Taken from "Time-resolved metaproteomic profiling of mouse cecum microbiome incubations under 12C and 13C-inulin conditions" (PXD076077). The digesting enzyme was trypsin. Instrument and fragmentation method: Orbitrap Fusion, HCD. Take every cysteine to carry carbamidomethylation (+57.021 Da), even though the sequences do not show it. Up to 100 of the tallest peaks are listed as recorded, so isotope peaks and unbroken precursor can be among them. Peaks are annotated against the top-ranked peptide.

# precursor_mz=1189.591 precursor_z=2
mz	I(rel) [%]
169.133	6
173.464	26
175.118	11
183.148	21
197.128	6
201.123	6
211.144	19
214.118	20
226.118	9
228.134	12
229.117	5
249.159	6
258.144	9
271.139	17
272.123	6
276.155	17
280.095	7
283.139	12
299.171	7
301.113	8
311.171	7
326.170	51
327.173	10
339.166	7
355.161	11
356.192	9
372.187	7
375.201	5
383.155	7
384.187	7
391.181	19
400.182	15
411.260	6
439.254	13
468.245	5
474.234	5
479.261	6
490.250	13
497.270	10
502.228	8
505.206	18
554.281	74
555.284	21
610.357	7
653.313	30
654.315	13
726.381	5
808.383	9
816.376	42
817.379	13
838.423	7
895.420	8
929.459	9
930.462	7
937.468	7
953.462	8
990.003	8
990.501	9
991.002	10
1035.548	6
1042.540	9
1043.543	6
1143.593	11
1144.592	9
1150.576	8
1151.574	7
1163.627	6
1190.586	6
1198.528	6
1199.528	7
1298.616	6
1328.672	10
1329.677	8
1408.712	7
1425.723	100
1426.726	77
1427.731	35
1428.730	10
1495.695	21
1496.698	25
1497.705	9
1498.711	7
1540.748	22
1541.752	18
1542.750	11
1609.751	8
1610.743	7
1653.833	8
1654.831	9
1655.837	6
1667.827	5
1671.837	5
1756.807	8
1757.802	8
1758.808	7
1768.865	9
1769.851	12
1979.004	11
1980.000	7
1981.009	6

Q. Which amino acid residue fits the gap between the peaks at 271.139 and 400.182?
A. The gap comes to 129.043. The residue that fits is glutamate (E), residue mass 129.043.

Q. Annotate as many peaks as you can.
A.
1425.72 y(12)
1426.73 y(12) iso1
554.28 PLDLD internal
326.17 PLD internal
816.38 y(6)
1427.73 y(12) iso2
653.31 y(5)
1540.75 y(13)
555.28 PLDLD internal iso1
214.12 b(2)
391.18 y(3)
1541.75 y(13) iso1
276.16 y(2)
271.14 b(3)
400.18 b(4)
490.25 y(4)
439.25 PLDL internal
817.38 y(6) iso1
654.32 y(5) iso1
283.14 PGQ internal
1143.59 y(9)
1542.75 y(13) iso2
1979.00 y(17)
327.17 PLD internal iso1
497.27 PGQTL internal
991.00 y(17)++ iso2
1328.67 y(11)
1428.73 y(12) iso3
1144.59 y(9) iso1
929.46 y(7)
1654.83 y(14) iso1
1042.54 y(8)
258.14 y(2)-H2O
1768.87 y(15)
990.50 y(17)++ iso1
990.00 y(17)++
953.46 b(9)
301.11 NGE internal
1329.68 y(11) iso1
1653.83 y(14)
1980.00 y(17) iso1
930.46 y(7) iso1
610.36 PGQTLI internal
384.19 PGQT internal
372.19 a(4)
838.42 b(8)
383.16 b(4)-NH3
1043.54 y(8) iso1
1981.01 y(17) iso2
1655.84 y(14) iso2

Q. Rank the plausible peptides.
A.
1. VNGEPLDLDPGQTLIYYVDEK: 99%

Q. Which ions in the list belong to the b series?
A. b2, b3, b4, b8 and b9.

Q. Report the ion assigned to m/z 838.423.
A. The identity of the m/z 838.423 peak is b(8): the first 8 residues (VNGEPLDL), charge 1+.